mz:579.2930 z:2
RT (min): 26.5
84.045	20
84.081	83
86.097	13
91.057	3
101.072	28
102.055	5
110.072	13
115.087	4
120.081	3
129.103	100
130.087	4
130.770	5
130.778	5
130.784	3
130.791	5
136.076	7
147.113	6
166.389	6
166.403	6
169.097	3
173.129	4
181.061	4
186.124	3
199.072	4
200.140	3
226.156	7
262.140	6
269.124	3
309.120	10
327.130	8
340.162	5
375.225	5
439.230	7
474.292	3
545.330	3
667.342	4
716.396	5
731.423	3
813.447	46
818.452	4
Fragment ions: y1-H2O+ (129.103) | K-NH3 immonium (84.081) | y8+ (813.447) | Q immonium (101.072) | E-H2O immonium (84.045) | L/I immonium (86.097) | b3-H2O+ (327.130) | int PGNAV (439.230) | y2+ (262.140) | y1+ (147.113) | y3+ (375.225) | a1+ (102.055) | int PGNA (340.162) | y7+ (716.396) | y1-NH3+ (130.087) | b2-H2O+ (199.072) | y5+ (545.330) | y4+ (474.292) | int PGN (269.124)
Proposed peptide: ESQPGNAVIDK
How sure: 99%
PTMs: none
Elemental formula: C48H80N14O19
Calculated monoisotopic mass: 1156.5724 Da
Mass error: -0.8 ppm
Share of listed intensity explained: 77%
From protein: Splicing regulator SDE2 (SDE2, Q6IQ49)
Protein's organism: Homo sapiens
Stretches of unproven order: E1-Q3, G5-N6

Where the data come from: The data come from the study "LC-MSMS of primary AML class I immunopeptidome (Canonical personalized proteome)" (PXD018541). Organism: Homo sapiens. Conditions of this sample: material: leukemic blasts; clinical group: acute myeloid leukemia; extract: MHC class I peptides. Proteolytic digestion was not part of the sample preparation. The instrument used was Q Exactive HF.